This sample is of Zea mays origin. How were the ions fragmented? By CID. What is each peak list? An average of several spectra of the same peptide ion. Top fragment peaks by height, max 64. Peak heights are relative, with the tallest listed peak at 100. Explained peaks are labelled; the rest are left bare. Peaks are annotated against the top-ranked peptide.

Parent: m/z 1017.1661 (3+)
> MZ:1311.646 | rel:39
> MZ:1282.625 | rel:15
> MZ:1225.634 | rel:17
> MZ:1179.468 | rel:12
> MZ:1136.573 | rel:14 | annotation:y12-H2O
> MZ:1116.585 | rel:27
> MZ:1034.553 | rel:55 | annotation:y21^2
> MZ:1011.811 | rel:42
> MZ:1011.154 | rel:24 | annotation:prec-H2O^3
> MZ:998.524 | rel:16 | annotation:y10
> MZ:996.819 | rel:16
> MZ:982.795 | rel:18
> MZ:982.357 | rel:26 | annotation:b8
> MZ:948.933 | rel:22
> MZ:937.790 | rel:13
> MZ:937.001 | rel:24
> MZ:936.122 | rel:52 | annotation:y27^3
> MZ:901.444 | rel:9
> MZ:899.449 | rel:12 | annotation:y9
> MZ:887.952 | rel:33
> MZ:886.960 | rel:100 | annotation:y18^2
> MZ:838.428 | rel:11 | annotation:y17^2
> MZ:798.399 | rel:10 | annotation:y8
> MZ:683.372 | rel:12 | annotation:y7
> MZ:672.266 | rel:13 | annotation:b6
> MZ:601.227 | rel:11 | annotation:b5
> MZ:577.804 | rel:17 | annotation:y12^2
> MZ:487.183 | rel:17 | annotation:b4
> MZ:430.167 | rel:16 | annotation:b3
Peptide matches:
1. NEWGNAM(ox)YPVVPGHEVVGVVTDVGHGVSK | 90%
Calculated monoisotopic mass: 3048.4764 Da